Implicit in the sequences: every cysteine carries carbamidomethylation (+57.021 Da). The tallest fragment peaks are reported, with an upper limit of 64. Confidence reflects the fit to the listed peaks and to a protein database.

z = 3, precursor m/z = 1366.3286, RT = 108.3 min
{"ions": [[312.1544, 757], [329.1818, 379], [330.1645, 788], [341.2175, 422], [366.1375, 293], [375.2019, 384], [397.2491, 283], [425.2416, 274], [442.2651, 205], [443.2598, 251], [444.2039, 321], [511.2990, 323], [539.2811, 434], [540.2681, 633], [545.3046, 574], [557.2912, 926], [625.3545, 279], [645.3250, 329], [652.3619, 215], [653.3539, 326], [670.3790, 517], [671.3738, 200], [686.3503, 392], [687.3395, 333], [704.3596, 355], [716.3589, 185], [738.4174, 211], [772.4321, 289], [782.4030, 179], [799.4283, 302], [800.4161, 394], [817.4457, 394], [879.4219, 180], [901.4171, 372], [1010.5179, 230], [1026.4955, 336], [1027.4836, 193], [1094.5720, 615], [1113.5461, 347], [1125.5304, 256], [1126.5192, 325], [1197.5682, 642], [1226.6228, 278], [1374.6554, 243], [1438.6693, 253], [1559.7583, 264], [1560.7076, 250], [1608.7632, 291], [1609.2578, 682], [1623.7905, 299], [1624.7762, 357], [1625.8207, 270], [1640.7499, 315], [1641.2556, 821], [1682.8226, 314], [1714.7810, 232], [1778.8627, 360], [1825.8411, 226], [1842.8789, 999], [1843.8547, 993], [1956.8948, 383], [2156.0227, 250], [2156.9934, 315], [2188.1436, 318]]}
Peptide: IDTINLFPATLFDAYM(+15.99)VAQNPGEWM(+15.99)LSCQNLNHLK (confidence 0.90)
Elemental formula: C183H278N46O55S3
Monoisotopic mass: 4095.9533 Da
Mass error: +2.6 ppm
Explained intensity: 62%
Bond coverage: 15 of 34
From protein: Ceruloplasmin (CP, P00450)
Observed mass: 4095.964 Da
Fragment ions: 312.1544 (b3-H2O); 329.1818 (internal TIN); 330.1645 (b3); 341.2175 (internal INL); 375.2019 (internal NLF); 397.2491 (y3); 425.2416 (b4-H2O); 442.2651 (internal TINL); 444.2039 (internal DTIN); 511.2990 (y4); 539.2811 (b5-H2O); 540.2681 (b5-NH3); 557.2912 (b5); 645.3250 (internal PATLFD); 652.3619 (b6-H2O); 653.3539 (b6-NH3); 670.3790 (b6); 687.3395 (y11 2+); 738.4174 (y6); 799.4283 (b7-H2O); 800.4161 (b7-NH3); 817.4457 (b7); 1026.4955 (y8); 1113.5461 (y9); 1226.6228 (y10); 1559.7583 (y12); 1608.7632 (y28-CH4SO 2+); 1609.2578 (y28-CH4SO 2+ 13C); 1624.7762 (y13-CH4SO); 1640.7499 (y28 2+); 1641.2556 (y28 2+ 13C); 1778.8627 (y15-CH4SO); 1825.8411 (b16-NH3); 1842.8789 (b16); 1956.8948 (y16); 2156.0227 (y18)

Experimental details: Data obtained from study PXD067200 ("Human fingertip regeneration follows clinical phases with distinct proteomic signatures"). organism=Homo sapiens. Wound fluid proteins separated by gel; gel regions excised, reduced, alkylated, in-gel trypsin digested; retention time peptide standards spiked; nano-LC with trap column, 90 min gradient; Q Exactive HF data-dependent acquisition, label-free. Experimental condition: material: wound fluid; clinical group: fingertip amputation wound; treatment: silicone finger cap. Proteins were subjected to digestion with trypsin. Spectra were acquired on Q Exactive HF.